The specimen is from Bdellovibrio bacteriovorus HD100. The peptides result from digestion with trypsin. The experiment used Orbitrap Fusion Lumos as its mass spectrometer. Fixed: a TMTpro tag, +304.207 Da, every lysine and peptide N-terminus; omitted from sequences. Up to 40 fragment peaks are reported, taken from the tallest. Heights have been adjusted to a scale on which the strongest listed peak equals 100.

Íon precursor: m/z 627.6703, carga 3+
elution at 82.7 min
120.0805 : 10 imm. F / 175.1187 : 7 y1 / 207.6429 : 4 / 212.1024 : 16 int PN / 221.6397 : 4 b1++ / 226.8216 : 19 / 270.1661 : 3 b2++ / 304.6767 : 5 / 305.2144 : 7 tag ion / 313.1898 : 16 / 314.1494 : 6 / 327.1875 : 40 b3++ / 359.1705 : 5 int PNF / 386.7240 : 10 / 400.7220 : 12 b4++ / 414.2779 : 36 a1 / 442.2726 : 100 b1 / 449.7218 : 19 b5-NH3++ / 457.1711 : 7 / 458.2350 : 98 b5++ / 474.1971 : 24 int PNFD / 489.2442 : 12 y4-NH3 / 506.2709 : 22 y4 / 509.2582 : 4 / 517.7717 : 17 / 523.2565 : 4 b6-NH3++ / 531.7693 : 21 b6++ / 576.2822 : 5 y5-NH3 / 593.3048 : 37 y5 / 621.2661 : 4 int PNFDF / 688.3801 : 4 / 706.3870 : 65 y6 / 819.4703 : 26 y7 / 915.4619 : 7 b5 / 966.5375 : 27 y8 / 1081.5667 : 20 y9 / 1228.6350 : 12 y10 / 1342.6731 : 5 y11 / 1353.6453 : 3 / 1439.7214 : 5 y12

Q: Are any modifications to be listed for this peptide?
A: No modifications to list.

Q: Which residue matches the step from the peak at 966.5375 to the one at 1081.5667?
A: Gap of 115.0292 observed, consistent with residue mass 115.0269 for aspartate (D).

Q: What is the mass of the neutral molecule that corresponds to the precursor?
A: A neutral mass of 1879.989 Da follows from (m/z − 1.00728) × 3.

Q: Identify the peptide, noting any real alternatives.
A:
* HPNFDFILSPSFR (confidence 99%)

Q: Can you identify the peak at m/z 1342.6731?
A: The signal at m/z 1342.6731 is annotated y11: the last 11 residues (NFDFILSPSFR), charge 1+.

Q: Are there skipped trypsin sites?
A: It has none.

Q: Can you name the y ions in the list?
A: y1, y4, y5, y6, y7, y8, y9, y10, y11 and y12.